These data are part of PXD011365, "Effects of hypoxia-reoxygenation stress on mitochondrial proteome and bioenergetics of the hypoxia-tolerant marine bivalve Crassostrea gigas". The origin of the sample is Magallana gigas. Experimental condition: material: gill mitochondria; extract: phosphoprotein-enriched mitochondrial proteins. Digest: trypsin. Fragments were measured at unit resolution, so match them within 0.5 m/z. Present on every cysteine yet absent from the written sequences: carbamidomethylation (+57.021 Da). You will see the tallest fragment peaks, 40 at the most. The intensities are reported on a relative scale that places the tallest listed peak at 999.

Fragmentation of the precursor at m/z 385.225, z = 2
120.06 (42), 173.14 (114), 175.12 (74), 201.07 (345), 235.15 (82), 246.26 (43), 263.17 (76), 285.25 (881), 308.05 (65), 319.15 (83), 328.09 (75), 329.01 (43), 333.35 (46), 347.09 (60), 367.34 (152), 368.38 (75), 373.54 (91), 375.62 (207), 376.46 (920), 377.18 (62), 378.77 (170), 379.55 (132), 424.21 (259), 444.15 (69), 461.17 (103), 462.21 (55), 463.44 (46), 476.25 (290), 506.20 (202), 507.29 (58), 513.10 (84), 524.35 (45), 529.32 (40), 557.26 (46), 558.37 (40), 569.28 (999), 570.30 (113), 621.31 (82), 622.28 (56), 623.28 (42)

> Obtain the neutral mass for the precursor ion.
It comes to 768.435 Da, via (m/z − 1.00728) × 2.

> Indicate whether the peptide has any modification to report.
Modifications to report: none.

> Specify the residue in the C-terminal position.
K (lysine).

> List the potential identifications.
LSPPEVK, probability 95%

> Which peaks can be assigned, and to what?
246.26	y2 +VK
569.28	y5 +PPE
285.25	y5(2+)
201.07	b2 +LS
524.35	b5 +PPE
377.18	b4-H2O
506.20	b5-H2O
173.14	a2
376.46	p-H2O(2+)
507.29	b5-H2O isotope
570.30	y5 isotope

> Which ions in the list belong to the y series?
y2 and y5.

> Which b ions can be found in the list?
b2 and b5.

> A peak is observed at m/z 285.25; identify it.
m/z 285.25 is assigned as y5(2+), that is, the last 5 residues (PPEVK), charge 2+.

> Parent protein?
Proteasome subunit alpha type (CGI_10013497, K1QMD8), residues 222 to 228 (not unique: other genes encoding it, 2).